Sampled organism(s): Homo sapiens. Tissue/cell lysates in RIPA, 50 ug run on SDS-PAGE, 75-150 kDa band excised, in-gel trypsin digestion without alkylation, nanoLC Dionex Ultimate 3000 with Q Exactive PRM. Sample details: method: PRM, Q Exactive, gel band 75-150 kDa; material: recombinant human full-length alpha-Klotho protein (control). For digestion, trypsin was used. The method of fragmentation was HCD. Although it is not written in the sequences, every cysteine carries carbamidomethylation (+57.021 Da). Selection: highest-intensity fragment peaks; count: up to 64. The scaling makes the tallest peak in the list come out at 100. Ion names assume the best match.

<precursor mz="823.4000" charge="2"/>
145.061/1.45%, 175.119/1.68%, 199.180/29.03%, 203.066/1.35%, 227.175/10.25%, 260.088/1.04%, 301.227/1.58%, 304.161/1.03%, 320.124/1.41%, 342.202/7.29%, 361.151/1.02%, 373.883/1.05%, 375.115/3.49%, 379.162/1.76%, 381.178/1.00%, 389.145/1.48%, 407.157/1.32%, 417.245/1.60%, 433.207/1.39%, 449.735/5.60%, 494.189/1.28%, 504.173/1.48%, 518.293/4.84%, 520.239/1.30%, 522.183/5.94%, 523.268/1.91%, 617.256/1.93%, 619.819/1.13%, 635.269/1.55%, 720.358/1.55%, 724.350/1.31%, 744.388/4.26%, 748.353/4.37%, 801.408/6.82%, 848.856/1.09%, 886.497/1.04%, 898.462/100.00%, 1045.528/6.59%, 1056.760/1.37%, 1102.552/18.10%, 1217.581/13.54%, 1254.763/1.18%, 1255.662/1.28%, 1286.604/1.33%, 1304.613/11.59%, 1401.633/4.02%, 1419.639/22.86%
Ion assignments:
898.462 → y(8)
199.180 → a(2)
1419.639 → y(13)
1102.552 → y(10)
1217.581 → y(11)
1304.613 → y(12)
227.175 → b(2)
342.202 → b(3)
801.408 → y(7)
1045.528 → y(9)
449.735 → y(8)^2
518.293 → y(4)
748.353 → b(7)
744.388 → y(6)
1401.633 → y(13)-18
375.115 → int. DSN(+0.98)G
523.268 → y(9)^2
175.119 → y(1)
417.245 → y(3)
720.358 → a(7)
320.124 → int. N(+0.98)GF
203.066 → int. DS
1286.604 → y(12)-18
407.157 → int. SN(+0.98)GF
260.088 → int. SN(+0.98)G
304.161 → y(2)
381.178 → int. PGPE
Rank 1: IIDSN(+0.98)GFPGPETLER (99%)
Formula: C72H112N18O26; Calculated monoisotopic mass: 1644.7995 Da; Precursor mass error: -8.5 ppm; Explained intensity: 89%; Protein: Klotho (KL, Q9UEF7); Precursor neutral mass: 1644.785 Da